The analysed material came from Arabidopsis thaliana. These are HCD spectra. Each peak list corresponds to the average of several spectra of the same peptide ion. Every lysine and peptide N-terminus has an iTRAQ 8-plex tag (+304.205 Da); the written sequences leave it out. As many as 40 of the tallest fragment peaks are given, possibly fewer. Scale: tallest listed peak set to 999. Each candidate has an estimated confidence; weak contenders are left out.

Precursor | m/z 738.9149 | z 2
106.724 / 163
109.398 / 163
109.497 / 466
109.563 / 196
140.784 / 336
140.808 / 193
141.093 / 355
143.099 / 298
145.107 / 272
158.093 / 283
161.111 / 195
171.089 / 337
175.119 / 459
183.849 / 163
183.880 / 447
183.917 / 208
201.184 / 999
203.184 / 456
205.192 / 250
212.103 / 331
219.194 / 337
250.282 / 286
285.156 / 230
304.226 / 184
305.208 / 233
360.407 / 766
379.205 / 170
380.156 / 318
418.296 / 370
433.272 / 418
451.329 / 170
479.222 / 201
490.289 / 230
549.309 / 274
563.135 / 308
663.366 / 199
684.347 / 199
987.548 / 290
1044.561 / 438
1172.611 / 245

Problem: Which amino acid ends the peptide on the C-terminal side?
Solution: R = arginine.

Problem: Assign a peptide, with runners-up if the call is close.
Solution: QGPNLNGLFGR
Conf.: near certain

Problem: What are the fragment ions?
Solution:
175.12,y1
379.21,y3
549.31,y5
663.37,y6
987.55,y9
1044.56,y10
433.27,b1
490.29,b2
158.09,y1-NH3
684.35,b4-NH3
285.16,internal-LNG
305.21,tag ion

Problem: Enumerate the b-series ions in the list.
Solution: b1 and b2.

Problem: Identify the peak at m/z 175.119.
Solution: m/z: 175.119 | Ion: y1 | Description: the last residue (R), charge 1+

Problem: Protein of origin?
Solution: Cytochrome c-2 (CYTC-2, Q9T0G2), residues 37 to 47 (shared; other genes: 1).